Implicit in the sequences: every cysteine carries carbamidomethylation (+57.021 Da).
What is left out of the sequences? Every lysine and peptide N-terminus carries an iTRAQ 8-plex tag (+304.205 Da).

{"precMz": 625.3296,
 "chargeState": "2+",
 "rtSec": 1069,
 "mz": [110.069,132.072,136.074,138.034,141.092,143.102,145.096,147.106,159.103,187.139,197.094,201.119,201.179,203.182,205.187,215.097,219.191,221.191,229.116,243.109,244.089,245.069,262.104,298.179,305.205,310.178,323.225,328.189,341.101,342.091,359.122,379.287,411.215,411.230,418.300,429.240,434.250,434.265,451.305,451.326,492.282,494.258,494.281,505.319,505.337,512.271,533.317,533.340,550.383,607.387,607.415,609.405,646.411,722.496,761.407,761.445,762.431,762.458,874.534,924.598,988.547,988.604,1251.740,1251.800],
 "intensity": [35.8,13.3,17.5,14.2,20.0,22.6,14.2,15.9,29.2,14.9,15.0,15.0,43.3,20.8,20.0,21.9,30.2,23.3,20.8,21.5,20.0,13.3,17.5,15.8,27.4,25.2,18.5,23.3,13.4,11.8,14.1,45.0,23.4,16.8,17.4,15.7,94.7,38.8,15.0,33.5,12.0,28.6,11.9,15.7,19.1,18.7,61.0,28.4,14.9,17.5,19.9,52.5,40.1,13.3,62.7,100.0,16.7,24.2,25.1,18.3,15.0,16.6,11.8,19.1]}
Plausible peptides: {"EVIDINQD": 0.98}
Mods: only the fixed ones
Monoisotopic mass: 1248.6505 Da
Mass error: -4.6 ppm
Bond coverage: 6 of 7
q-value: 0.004
Measured neutral mass: 1248.645 Da
Cleavage: one end was not made by the enzyme
Ions assigned: 761.45 -> b4; 434.25 -> b1; 533.32 -> b2; 646.41 -> b3; 874.53 -> b5; 328.19 -> internal VID; 244.09 -> y2-H2O; 505.34 -> a2; 262.10 -> y2; 988.55 -> b6; 359.12 -> y3-NH3

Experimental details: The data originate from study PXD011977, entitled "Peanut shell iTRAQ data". Sample source (organism): Arachis hypogaea. Conditions of this sample: run type: fraction series; material: shell; extract: high-pH reversed-phase peptide fraction; itraq channels: mixed treatment conditions. Protease: trypsin. Acquisition instrument: TripleTOF 5600.